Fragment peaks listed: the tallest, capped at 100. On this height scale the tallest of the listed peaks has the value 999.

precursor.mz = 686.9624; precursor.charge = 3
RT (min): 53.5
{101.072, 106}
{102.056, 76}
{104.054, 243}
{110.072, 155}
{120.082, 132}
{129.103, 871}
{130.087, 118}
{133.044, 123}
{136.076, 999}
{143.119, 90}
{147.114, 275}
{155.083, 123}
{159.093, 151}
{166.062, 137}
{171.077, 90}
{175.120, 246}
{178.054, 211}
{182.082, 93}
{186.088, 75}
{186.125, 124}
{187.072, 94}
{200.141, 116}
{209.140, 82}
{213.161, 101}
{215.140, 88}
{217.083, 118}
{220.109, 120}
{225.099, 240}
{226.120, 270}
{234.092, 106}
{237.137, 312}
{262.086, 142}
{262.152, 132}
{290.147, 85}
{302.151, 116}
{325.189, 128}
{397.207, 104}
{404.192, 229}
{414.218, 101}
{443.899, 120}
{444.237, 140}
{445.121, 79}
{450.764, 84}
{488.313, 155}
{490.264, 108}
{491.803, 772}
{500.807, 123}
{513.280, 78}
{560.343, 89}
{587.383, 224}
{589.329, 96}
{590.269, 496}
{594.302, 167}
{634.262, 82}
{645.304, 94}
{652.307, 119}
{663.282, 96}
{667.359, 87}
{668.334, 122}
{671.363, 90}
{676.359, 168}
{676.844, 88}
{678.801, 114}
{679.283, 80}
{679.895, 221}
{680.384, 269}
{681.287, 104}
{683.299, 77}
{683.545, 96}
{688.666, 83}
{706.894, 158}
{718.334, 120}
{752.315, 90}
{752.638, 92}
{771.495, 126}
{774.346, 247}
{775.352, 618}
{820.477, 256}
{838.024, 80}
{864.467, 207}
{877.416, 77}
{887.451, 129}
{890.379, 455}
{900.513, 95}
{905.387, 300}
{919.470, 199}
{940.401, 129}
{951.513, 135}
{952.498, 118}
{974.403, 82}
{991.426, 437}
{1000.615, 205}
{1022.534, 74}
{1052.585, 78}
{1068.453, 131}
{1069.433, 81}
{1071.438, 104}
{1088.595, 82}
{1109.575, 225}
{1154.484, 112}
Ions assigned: 101.07 = imm(Q), 102.06 = imm(E), 104.05 = imm(M), 133.04 = imm(C(cam)), 136.08 = imm(Y), 159.09 = imm(W), 175.12 = y_1, 290.15 = y_2, 404.19 = y_3, 590.27 = y_4, 634.26 = b_10-17(2+), 645.30 = b_5, 681.29 = prec-17(3+), 718.33 = y_5, 774.35 = b_6, 775.35 = y_6, 890.38 = y_7, 905.39 = b_7, 974.40 = y_8-17, 991.43 = y_8, 1068.45 = b_8, 1154.48 = y_9
Match: KEQC[Carbamidomethyl]VEMYTDGQWNDR
How sure: confident
Not ruled out: n/a
Calculated monoisotopic mass: 2057.8571 Da
Precursor error: +4.0 ppm
Explained intensity: 32%
Bond coverage: 11 of 15
Cleavage: one end was not made by the enzyme

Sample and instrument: The sample is from Homo sapiens. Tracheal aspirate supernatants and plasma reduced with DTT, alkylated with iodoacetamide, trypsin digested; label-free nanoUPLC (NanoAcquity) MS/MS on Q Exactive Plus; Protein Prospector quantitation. Sample conditions: material: tracheal aspirate; clinical group: intubated premature infant with lung injury. Proteolysis was carried out with trypsin. Fragmented by HCD.